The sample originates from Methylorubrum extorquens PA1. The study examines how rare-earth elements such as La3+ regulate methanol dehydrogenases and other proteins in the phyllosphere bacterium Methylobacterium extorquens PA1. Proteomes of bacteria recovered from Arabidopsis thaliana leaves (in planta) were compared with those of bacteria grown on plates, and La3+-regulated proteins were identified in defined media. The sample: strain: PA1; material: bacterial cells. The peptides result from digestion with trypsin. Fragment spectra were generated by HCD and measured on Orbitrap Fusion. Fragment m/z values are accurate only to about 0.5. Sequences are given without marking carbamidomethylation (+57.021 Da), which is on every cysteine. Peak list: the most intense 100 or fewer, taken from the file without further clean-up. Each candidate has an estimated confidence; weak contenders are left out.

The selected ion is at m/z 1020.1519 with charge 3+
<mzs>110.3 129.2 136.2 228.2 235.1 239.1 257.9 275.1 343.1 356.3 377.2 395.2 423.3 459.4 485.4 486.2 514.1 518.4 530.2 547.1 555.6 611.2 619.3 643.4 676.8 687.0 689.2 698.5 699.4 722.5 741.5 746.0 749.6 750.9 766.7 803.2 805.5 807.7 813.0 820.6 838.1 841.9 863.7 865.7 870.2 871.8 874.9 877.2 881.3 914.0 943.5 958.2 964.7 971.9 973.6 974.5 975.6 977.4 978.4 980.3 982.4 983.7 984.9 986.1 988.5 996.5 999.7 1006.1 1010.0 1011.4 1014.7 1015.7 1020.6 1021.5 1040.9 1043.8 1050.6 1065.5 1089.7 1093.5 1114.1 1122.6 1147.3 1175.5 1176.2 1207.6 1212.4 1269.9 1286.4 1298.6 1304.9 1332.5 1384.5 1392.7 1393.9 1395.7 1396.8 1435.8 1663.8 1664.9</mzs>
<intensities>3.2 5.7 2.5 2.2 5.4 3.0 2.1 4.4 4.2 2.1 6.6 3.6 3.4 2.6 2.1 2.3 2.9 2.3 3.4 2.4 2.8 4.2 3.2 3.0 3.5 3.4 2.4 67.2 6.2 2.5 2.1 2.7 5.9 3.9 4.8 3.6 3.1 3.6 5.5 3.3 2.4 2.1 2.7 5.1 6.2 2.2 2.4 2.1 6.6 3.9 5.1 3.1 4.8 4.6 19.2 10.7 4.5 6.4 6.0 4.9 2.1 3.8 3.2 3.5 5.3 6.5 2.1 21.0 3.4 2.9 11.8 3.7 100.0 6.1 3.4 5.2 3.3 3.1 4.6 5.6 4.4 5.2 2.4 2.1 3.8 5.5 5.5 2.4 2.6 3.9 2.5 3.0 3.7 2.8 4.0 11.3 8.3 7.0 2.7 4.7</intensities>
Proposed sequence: [Carbamyl]-STYGKEGDVLNLDIDPSTHPAWTGGEQK
P(correct): 75%
Other candidates: n/a
Neutral mass: 3057.434 Da
Peaks accounted for: 129.2 -> y(1)-H2O+; 136.2 -> immonium Y; 275.1 -> y(2)+; 377.2 -> b(3)-H2O+; 395.2 -> b(3)+; 518.4 -> y(5)+; 619.3 -> y(6)+; 698.5 -> y(13)++; 805.5 -> y(7)+; 973.6 -> y(9)+; 974.5 -> y(9)+ isotope; 980.3 -> b(9)+; 983.7 -> y(18)++; 1089.7 -> y(20)++; 1093.5 -> b(10)+; 1147.3 -> y(21)++; 1207.6 -> b(11)+; 1298.6 -> y(12)+; 1392.7 -> b(26)++; 1395.7 -> y(13)+; 1396.8 -> y(13)+ isotope; 1435.8 -> b(13)+; 1663.8 -> b(15)+